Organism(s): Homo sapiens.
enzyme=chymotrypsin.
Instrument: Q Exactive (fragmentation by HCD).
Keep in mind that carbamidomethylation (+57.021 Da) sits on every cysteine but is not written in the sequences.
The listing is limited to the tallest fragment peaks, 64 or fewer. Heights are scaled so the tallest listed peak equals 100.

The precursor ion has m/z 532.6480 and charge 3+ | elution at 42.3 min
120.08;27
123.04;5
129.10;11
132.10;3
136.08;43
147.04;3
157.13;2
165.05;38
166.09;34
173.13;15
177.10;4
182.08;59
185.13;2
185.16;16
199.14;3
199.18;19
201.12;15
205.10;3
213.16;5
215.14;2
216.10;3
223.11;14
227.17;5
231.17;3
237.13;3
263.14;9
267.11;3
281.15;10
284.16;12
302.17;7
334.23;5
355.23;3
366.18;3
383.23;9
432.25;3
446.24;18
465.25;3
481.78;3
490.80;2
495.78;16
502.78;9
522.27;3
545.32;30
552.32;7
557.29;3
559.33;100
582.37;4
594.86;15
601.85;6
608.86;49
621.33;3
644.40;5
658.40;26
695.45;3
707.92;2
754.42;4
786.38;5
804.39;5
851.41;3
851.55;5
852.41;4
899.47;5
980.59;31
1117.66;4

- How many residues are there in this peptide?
  Its length is 14 residues.

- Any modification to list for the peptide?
  No modification to report.

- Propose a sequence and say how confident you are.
  1. LLARQIGVEHVVVY (0.99)

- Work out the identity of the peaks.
  imm Y at 136.08, LA-28 internal at 157.13, y1 at 182.08, LA internal at 185.13, VV internal at 199.14, a2 at 199.18, b2 at 227.17, HV internal at 237.13, y2-18 at 263.14, EH internal at 267.11, y2 at 281.15, VEH internal at 366.18, VEHV internal at 465.25, b9^2 at 490.80, b10^2 at 559.33, b5 at 582.37, b11^2 at 608.86, b12^2 at 658.40, b6 at 695.45, b13^2 at 707.92, b8 at 851.55, b9 at 980.59, b10 at 1117.66

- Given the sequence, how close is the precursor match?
  Computed m/z 532.6471, giving +1.7 ppm error.

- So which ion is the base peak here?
  The ion at m/z 559.33 is b10^2, corresponding to the first 10 residues (LLARQIGVEH), charge 2+.

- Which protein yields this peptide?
  Elongation factor Tu, mitochondrial (TUFM, P49411), residues 169 to 182.

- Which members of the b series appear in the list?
  b2, b5, b6, b8, b9, b10, b11, b12 and b13.